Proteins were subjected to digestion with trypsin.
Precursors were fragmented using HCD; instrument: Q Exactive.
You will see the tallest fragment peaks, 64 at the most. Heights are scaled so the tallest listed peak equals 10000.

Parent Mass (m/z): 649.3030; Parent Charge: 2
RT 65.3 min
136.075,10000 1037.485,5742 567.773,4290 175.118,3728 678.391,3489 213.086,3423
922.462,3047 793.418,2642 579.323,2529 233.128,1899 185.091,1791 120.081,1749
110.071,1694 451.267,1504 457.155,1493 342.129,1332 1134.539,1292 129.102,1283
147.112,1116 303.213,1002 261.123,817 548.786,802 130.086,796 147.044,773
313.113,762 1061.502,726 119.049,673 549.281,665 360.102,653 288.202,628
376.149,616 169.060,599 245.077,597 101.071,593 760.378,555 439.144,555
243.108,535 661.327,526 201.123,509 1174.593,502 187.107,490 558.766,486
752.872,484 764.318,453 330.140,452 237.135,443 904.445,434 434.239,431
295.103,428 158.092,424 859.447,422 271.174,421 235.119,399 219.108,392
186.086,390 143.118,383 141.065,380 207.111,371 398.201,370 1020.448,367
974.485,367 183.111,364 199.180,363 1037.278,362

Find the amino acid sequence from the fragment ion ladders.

Converting the precursor at m/z 649.3030 (2+) to neutral mass gives 1296.591 Da.

y series, read from the C-terminus, starting from water plus a proton (19.018):
y1 175.118: +156.100 = R
y2 288.202: +113.084 = L/I
y3 451.267: +163.065 = Y
y4 579.323: +128.056 = Q
y5 678.391: +99.068 = V
y6 793.418: +115.027 = D
y7 922.462: +129.044 = E
y8 1037.485: +115.023 = D
y9 1134.539: +97.054 = P
Last y ion to MH+: 163.06 = Y

b series, N-terminal end first, starting from the mass of a proton (1.007):
b2 261.123: +260.116 = a gap (could be L/I + M(+15.99), or P + Y, in either order)
b3 376.149: +115.026 = D

The spectrum matches YPDEDVQYIR, whose calculated mass is 1296.599 Da. Note that the steps do not separate L from I.

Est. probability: 0.99
Fragment matches: Imm-Q (101.071), Imm-Y (136.075), y1-NH3 (158.092), y1 (175.118), internal PD-CO (185.091), internal PD (213.086), a2 (233.128), internal DE (245.077), b2 (261.123), y2-NH3 (271.174), y2 (288.202), internal PDE (342.129), internal DED (360.102), b3 (376.149), y3-NH3 (434.239), y3 (451.267), internal PDED (457.155), y9-H2O^2+ (558.766), y9^2+ (567.773), y4 (579.323), y5 (678.391), y6 (793.418), y7-H2O (904.445), y7 (922.462), y8 (1037.485), y9 (1134.539)